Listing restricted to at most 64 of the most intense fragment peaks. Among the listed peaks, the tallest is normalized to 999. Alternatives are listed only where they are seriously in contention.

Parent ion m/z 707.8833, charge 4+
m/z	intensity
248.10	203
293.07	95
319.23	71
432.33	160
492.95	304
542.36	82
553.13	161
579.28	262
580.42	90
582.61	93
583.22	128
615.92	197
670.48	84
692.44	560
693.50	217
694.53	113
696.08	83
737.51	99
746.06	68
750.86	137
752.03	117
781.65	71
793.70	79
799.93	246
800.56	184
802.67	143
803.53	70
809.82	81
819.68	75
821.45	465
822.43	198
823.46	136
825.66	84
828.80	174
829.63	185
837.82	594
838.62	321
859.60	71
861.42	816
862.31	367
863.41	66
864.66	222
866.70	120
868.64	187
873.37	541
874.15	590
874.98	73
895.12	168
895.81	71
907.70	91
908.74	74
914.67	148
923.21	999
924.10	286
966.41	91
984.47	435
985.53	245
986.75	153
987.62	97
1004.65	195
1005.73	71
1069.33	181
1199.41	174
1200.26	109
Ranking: {"LLQGATLQQALEHVTAAVYEIM[+15.9949]IATK": "confident, 99%"}
Mods: oxidation on M22; Molecular formula: C126H210N32O39S; Bonds covered: 10 of 25
Fragment annotation:
248.10	203	y2+
293.07	95	?
319.23	71	y3+
432.33	160	y4+
492.95	304	y8++
542.36	82	y9++
553.13	161	?
579.28	262	y5+
580.42	90	y5+ 13C
582.61	93	?
583.22	128	?
615.92	197	?
670.48	84	?
692.44	560	y6+
693.50	217	y6+ 13C
694.53	113	?
696.08	83	?
737.51	99	?
746.06	68	?
750.86	137	?
752.03	117	?
781.65	71	?
793.70	79	?
799.93	246	?
800.56	184	?
802.67	143	b15++
803.53	70	?
809.82	81	?
819.68	75	?
821.45	465	y7+
822.43	198	y7+ 13C
823.46	136	?
825.66	84	?
828.80	174	?
829.63	185	?
837.82	594	b16++
838.62	321	?
859.60	71	?
861.42	816	?
862.31	367	?
863.41	66	?
864.66	222	b17-H2O++
866.70	120	?
868.64	187	?
873.37	541	b17++
874.15	590	?
874.98	73	?
895.12	168	?
895.81	71	?
907.70	91	?
908.74	74	?
914.67	148	?
923.21	999	b18++
924.10	286	?
966.41	91	?
984.47	435	y8+
985.53	245	y8+ 13C
986.75	153	?
987.62	97	?
1004.65	195	b19++
1005.73	71	?
1069.33	181	b20++
1199.41	174	b22++
1200.26	109	?

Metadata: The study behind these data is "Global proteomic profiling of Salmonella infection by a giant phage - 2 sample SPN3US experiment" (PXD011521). Digested with trypsin. The mass spectrometer used for acquisition was LTQ Orbitrap Velos. Fragment m/z values are accurate only to about 0.5.